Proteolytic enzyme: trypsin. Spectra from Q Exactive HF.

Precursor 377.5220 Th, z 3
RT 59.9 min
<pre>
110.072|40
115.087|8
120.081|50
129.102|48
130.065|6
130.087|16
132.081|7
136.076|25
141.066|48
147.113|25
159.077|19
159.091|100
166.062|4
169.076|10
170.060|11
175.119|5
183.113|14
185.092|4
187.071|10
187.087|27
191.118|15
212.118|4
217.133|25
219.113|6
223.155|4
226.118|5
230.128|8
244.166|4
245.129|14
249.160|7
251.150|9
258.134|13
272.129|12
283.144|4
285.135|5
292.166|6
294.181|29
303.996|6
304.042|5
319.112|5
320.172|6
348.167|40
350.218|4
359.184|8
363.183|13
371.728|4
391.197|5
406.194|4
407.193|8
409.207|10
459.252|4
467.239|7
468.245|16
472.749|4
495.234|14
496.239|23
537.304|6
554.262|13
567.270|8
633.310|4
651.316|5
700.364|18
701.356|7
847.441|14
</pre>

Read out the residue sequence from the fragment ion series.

The precursor ion (m/z 377.5220, charge 3+) has a neutral mass of 1129.544 Da.

y ladder (C-terminus first), start = water + proton (19.018):
y1 147.113: +128.095 = K
y2 294.181: +147.068 = F
y3 409.207: +115.026 = D
y4 537.304: +128.097 = K
y5 700.364: +163.060 = Y
y6 847.441: +147.077 = F
Whole peptide (MH+) minus the last y ion: 283.11 = a gap, left open

Sequence with mass gaps: <283.11>FYKDFK.

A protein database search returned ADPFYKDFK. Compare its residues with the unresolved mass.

283.11: ADP, 283.117 by calculation
Calculated mass 1129.544 Da; observed 1129.544 Da.

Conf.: secure
Peak identities: y1 (147.113) | y2 (294.181) | y3 (409.207) | y4 (537.304) | y5 (700.364) | y6 (847.441) | y7++ (472.749) | b2 (187.071) | y1-H2O (129.102) | y1-NH3 (130.087) | y3-H2O (391.197) | a2 (159.077) | int YKD (407.193) | int FYKD (554.262) | int PFYKD (651.316) | imm(F) (120.081) | imm(Y) (136.076)